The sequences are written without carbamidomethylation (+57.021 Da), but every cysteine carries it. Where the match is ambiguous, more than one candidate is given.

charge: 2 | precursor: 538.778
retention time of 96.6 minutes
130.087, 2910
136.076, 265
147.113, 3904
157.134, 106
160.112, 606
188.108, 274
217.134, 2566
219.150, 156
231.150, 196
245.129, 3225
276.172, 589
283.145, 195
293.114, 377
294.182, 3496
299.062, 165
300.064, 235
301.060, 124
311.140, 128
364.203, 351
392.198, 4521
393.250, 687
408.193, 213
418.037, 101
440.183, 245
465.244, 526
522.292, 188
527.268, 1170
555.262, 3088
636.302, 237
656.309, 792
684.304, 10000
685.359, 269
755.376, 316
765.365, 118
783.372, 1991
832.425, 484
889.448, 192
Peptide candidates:
1) MLYEFFVK - low
2) MLYEFVFK - very low
These differ by one swap of neighbours.
Interpreted peaks for the leading candidate: y1 147.113, y3 393.250, y6 832.425, b2 245.129, b3 408.193, b5 684.304, y1-NH3 130.087, a2 217.134, a5 656.309, internal-YE 293.114, internal-YEF 440.183, Imm-Y 136.076

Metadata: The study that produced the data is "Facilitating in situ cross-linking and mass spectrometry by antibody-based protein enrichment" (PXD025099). Species of origin: Homo sapiens. The peptides come from proteins digested with trypsin. Data were collected with HCD fragmentation on Q Exactive HF.